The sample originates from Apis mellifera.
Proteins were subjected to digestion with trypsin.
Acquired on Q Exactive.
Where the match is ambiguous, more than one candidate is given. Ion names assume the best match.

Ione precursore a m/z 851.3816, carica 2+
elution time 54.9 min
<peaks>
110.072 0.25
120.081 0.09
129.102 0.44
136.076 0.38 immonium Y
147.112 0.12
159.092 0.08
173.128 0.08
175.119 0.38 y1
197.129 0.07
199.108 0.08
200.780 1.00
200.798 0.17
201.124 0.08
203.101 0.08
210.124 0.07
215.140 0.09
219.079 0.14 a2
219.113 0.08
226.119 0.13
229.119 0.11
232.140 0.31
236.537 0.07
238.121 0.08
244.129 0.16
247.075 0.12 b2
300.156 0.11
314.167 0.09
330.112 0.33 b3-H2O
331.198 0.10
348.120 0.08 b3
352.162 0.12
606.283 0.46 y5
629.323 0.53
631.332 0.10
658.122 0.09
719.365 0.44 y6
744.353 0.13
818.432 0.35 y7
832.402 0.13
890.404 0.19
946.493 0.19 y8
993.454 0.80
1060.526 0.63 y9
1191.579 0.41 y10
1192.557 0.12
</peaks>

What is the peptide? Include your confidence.
DMTYMNQVISESQR - high, 99%

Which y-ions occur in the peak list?
y1, y5, y6, y7, y8, y9 and y10.

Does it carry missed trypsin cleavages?
None were missed.

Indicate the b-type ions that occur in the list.
b2 and b3.